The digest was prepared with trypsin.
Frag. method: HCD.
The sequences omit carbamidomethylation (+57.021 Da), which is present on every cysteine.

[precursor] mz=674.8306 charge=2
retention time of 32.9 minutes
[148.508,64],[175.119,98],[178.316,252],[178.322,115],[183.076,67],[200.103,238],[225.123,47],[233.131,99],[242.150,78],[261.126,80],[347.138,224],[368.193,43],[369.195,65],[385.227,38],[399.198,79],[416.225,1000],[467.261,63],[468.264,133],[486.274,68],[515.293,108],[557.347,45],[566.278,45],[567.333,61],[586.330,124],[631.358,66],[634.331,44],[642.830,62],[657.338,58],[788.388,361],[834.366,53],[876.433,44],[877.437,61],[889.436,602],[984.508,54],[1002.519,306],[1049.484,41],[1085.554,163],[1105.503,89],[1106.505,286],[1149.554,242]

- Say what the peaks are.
  175.119,y1 +R
416.225,y4 +PGS
515.293,y5 +V
586.330,y6 +A
788.388,y8 +DS
889.436,y9 +T
1002.519,y10 +L
1149.554,y11 +M[+15.9949]
200.103,b2 +AQ
347.138,b3 +M[+15.9949]
834.366,b8
399.198,y4-NH3
984.508,y10-H2O
1085.554,y11-CH4SO
566.278,y11-H2O++
183.076,b2-NH3
642.830,precursor-CH4SO++
233.131,int(M[+15.9949]L-CO)
261.126,int(M[+15.9949]L)

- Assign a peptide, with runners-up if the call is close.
    AQM[+15.9949]LTDSAVPGSR (very strong)

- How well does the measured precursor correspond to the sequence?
  Error +1.0 ppm vs. calculated m/z 674.8299.

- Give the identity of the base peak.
  That's y4 at m/z 416.225, in other words the last 4 residues (PGSR), charge 1+.

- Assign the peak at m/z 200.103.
  The peak at m/z 200.103 is b2: the first 2 residues (AQ), charge 1+.